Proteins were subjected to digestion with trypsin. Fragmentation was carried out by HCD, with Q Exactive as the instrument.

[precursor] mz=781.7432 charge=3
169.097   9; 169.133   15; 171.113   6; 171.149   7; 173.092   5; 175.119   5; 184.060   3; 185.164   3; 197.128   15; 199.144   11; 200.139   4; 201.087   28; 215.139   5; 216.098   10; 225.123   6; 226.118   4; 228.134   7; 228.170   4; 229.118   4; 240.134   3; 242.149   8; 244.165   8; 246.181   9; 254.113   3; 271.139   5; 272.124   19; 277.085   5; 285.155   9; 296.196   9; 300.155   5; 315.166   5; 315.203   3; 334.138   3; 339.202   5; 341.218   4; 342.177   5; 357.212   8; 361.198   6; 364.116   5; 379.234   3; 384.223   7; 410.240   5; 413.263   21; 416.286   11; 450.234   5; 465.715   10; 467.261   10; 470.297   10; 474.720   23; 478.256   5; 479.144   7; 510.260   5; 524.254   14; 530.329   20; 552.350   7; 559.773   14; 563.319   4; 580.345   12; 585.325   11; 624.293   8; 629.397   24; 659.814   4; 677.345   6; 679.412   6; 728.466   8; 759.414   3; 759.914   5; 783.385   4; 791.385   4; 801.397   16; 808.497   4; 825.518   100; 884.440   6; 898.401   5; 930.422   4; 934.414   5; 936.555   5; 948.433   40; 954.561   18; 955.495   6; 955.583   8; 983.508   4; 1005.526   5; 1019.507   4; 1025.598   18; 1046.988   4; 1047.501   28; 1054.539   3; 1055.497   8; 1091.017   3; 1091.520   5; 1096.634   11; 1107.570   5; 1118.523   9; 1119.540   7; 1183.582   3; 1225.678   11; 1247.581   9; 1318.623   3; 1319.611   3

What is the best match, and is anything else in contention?
KVEIDSEM(ox)VAEAAEPVVNGIVK - 99%

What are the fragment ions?
246.181 is y2, 416.286 is y4, 530.329 is y5, 629.397 is y6, 315.203 is y6²⁺, 728.466 is y7, 825.518 is y8, 413.263 is y8²⁺, 954.561 is y9, 1025.598 is y10, 1096.634 is y11, 1225.678 is y12, 228.170 is b2, 357.212 is b3, 470.297 is b4, 585.325 is b5, 801.397 is b7, 948.433 is b8, 474.720 is b8²⁺, 1047.501 is b9, 524.254 is b9²⁺, 559.773 is b10²⁺, 1247.581 is b11, 624.293 is b11²⁺, 1318.623 is b12, 659.814 is b12²⁺, 808.497 is y8-NH3, 936.555 is y9-H2O, 339.202 is b3-H2O, 783.385 is b7-H2O, 884.440 is b8-CH4SO, 930.422 is b8-H2O, 465.715 is b8-H2O²⁺, 983.508 is b9-CH4SO, 1054.539 is b10-CH4SO, 1183.582 is b11-CH4SO, 1019.507 is a9, 169.133 is int. PV-CO, 171.113 is int. VA, 171.149 is int. VV-CO, 173.092 is int. AE-CO, 197.128 is int. PV, 199.144 is int. VV, 201.087 is int. AE, 229.118 is int. VE, 254.113 is int. AEA-H2O, 271.139 is int. VNG, 272.124 is int. AEA, 277.085 is int. EM(ox), 285.155 is int. NGI, 296.196 is int. PVV, 300.155 is int. VAE, 364.116 is int. SEM(ox), 384.223 is int. VNGI, 410.240 is int. PVVN, 467.261 is int. PVVNG, 479.144 is int. DSEM(ox), 580.345 is int. PVVNGI

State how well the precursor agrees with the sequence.
Since the calculated m/z is 781.7419, the error works out to +1.6 ppm.

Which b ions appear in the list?
b2, b3, b4, b5, b7, b8, b9, b10, b11 and b12.

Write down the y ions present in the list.
y2, y4, y5, y6, y7, y8, y9, y10, y11 and y12.